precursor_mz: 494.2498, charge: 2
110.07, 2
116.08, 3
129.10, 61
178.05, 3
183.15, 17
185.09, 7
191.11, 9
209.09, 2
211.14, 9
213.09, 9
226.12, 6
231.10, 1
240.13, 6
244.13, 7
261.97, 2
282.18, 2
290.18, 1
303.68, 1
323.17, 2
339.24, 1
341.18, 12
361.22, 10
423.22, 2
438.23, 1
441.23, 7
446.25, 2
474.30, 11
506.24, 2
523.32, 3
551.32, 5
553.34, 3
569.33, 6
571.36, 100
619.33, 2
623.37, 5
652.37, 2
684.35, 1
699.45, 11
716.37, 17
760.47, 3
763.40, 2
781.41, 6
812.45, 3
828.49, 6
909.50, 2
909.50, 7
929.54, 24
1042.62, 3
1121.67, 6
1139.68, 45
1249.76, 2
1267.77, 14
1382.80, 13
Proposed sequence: GDVPLMEAR 0.90
Mods: none; Formula: C41H70N12O14S; Precursor mass error: -0.5 ppm; Intensity explained: 6%; Cleavages seen: 3 of 8; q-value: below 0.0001; Organism: Escherichia coli; Precursor neutral mass: 986.485 Da; Residues the ladder does not order: G1-V3, M6-R9
Fragment annotation: y(4)+ at 506.24; y(5)+ at 619.33; y(6)+ at 716.37; a(3)+ at 244.13

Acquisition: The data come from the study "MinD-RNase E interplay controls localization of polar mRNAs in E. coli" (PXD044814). The sample originates from Escherichia coli. Conditions of this sample: strain: chi1488 (minicell-producing); material: minicells (cell poles); extract: anti-GFP pull-down of MS2-GFP-bound RNA, on-bead tryptic digest. The proteins were cleaved with trypsin. Mass spectrometer: Q Exactive Plus. Fragment m/z values are singly charged equivalents where a charge could be assigned, and as recorded otherwise.